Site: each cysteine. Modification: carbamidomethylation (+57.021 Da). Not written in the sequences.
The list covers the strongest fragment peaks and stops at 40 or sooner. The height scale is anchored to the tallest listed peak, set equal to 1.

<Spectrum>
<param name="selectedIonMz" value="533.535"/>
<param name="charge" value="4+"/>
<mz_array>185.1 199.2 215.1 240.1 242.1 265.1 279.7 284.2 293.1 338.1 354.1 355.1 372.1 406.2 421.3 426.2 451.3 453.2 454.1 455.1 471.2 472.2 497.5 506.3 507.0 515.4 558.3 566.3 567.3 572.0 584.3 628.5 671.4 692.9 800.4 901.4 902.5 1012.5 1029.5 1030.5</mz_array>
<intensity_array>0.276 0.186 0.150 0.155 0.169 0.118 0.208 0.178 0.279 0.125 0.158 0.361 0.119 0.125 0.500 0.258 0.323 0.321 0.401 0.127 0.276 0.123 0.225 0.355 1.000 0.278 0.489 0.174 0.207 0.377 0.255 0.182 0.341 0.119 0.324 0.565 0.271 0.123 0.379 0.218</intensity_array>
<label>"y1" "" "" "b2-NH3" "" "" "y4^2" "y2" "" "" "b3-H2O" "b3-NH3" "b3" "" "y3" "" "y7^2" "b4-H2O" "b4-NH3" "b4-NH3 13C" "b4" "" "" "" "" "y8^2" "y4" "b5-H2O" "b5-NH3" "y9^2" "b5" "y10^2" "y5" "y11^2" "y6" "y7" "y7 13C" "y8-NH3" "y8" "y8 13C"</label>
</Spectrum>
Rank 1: QQDVIYELIQTELHHVR[+10.0083] (99%)
Modified residues: a heavy SILAC label on R17
Matched intensity: 71%
Source protein: Rho guanine nucleotide exchange factor 2 (ARHGEF2, Q92974)
Protein positions: 236-252
Protein's organism: Homo sapiens
Measured neutral mass: 2130.111 Da

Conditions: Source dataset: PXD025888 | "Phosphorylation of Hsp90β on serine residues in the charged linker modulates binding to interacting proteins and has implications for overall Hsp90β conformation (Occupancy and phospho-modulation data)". The biological material was derived from Homo sapiens. Mass spectrometer: Orbitrap Fusion. Fragment m/z values are accurate only to about 0.5.